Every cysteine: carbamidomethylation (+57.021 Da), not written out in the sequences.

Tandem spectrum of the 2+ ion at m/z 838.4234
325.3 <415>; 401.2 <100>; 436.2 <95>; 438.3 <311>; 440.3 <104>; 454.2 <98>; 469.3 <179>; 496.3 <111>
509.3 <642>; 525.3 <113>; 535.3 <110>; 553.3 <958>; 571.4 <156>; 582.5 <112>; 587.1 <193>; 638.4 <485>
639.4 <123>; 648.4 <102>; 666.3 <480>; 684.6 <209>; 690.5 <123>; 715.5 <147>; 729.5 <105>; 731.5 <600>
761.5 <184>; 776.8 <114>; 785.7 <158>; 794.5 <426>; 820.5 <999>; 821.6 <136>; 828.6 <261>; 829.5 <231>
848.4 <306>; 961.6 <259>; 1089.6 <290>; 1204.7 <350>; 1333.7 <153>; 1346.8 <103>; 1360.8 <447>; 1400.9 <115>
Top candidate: VDKEDQISATEAIEK
Match probability: 0.99
Mods: none
Chemical formula: C70H118N18O29
Theoretical neutral mass: 1674.8312 Da
Precursor error: +0.6 ppm
Intensity explained: 33%
Backbone bonds with an ion: 9 of 14
From protein: Uncharacterized protein SAV0385 (SAV0385, P60854)
Organism: Staphylococcus aureus
Observed mass: 1674.832 Da
Order not shown by the fragments: V1-D2, T10-I13, E14-K15
Assignments: 690.5 = y6+, 761.5 = y7+, 848.4 = y8+, 961.6 = y9+, 1089.6 = y10+, 1204.7 = y11+, 1333.7 = y12+, 731.5 = y13++, 715.5 = b6+, 828.6 = b7+, 1400.9 = b13+, 571.4 = y5-H2O+, 325.3 = b3-H2O+, 454.2 = b4-H2O+

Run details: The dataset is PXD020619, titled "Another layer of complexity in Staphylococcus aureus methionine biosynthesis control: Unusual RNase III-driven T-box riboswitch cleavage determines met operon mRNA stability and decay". Species: Staphylococcus aureus subsp. aureus str. Newman. Experimental condition: strain: Newman; material: cells; medium: chemically defined medium without methionine; treatment: methionine addition after methionine deprivation; dose: 10 mM methionine. Digested with trypsin. Fragment m/z values are accurate only to about 0.5.